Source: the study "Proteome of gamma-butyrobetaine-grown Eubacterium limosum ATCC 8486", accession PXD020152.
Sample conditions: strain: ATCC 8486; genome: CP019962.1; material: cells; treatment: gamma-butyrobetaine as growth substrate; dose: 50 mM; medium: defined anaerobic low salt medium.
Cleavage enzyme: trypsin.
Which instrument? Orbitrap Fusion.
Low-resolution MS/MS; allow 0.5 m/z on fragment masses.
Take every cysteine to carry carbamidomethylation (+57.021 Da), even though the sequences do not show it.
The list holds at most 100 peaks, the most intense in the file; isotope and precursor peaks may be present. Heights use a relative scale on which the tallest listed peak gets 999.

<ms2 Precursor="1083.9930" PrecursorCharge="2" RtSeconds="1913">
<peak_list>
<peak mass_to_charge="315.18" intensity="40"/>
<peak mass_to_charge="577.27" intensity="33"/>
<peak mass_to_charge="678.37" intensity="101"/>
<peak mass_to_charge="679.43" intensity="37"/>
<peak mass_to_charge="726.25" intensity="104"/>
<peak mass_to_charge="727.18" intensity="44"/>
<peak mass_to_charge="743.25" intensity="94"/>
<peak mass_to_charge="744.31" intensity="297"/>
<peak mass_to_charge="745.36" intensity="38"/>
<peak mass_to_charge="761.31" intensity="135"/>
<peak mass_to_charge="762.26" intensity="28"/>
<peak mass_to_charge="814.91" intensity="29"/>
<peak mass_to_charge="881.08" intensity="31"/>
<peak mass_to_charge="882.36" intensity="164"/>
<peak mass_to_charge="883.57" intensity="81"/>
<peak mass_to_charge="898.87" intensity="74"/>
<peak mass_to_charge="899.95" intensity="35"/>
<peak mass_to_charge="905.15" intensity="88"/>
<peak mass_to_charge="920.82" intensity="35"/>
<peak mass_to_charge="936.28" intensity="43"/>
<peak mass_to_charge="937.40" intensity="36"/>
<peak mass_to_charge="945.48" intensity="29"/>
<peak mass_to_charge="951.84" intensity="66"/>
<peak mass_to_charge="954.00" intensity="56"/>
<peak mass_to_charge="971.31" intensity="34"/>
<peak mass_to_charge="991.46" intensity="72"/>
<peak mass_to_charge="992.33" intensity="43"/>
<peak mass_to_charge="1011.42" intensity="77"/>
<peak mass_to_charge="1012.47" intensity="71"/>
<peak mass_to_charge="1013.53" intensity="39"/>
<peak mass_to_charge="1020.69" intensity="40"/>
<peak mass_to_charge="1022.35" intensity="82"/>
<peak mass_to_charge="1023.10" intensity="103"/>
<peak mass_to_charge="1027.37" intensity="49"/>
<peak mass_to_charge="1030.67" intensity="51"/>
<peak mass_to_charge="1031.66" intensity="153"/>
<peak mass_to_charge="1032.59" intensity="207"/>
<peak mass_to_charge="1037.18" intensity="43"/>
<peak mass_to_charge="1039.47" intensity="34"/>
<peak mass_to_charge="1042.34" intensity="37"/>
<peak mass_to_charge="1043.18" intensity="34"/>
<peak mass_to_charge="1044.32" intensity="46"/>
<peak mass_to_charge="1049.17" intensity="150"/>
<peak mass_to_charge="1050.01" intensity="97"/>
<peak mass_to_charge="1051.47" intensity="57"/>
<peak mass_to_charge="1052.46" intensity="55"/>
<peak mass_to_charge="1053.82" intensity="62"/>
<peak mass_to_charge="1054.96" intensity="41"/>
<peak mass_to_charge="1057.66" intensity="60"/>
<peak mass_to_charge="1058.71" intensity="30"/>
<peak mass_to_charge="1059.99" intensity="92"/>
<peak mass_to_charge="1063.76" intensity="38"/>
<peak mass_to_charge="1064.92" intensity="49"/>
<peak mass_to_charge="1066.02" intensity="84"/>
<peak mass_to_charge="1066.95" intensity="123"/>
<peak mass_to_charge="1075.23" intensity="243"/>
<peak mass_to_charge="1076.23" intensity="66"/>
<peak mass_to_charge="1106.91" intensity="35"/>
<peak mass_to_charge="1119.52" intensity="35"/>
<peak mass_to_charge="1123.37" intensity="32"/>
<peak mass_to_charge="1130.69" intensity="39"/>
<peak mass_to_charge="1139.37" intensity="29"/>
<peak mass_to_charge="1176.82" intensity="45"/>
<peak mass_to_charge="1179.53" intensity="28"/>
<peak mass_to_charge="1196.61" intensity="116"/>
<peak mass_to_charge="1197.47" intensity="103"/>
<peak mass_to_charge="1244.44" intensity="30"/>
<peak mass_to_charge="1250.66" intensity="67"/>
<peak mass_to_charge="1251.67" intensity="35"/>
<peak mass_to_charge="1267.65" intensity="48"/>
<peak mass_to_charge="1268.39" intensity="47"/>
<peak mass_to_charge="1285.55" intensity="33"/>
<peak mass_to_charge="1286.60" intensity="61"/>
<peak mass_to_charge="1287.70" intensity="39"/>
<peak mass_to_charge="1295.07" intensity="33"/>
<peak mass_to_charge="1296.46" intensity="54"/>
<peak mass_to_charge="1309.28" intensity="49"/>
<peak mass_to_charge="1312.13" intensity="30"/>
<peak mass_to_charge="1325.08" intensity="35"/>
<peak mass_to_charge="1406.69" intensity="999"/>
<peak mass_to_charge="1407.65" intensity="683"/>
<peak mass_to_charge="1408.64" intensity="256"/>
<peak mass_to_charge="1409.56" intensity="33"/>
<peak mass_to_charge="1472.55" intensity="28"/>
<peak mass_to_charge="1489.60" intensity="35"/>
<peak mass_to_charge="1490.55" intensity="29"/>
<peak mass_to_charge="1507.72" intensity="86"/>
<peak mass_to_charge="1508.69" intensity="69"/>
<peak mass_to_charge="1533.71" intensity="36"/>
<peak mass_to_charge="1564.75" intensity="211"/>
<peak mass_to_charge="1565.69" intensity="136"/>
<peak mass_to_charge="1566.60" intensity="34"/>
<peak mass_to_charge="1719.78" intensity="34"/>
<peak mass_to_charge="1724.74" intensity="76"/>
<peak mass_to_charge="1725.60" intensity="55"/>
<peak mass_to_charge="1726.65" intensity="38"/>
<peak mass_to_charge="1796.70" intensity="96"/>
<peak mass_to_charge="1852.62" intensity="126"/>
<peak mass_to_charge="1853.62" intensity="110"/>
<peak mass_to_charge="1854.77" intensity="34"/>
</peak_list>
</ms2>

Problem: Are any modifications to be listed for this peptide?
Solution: No modification to report.

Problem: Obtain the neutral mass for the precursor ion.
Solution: 2165.971 Da, from (m/z − 1.00728) × 2.

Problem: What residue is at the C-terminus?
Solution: It is lysine (K).

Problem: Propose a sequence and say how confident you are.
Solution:
* NAGEACGTPLNAEGFTFDPAK (0.99)

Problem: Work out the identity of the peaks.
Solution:
m/z 315.18: y(3)
m/z 577.27: y(5)
m/z 678.37: y(6)
m/z 882.36: y(8)
m/z 1011.42: y(9)
m/z 1196.61: y(11)
m/z 1406.69: y(13)
m/z 1507.72: y(14)
m/z 1564.75: y(15)
m/z 1724.74: y(16)
m/z 991.46: y(19)^2+
m/z 761.31: b(8)
m/z 971.31: b(10)
m/z 1285.55: b(13)
m/z 1489.60: b(15)
m/z 1179.53: y(11)-NH3
m/z 743.25: b(8)-H2O
m/z 744.31: b(8)-NH3
m/z 1472.55: b(15)-NH3
m/z 1719.78: b(17)-H2O
m/z 1075.23: parent-H2O^2+
m/z 679.43: y(6) isotope
m/z 745.36: b(8)-NH3 isotope
m/z 762.26: b(8) isotope
m/z 1197.47: y(11) isotope
m/z 1407.65: y(13) isotope
m/z 1490.55: b(15) isotope
m/z 1508.69: y(14) isotope
m/z 1565.69: y(15) isotope
m/z 1725.60: y(16) isotope

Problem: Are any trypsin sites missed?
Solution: The peptide contains none.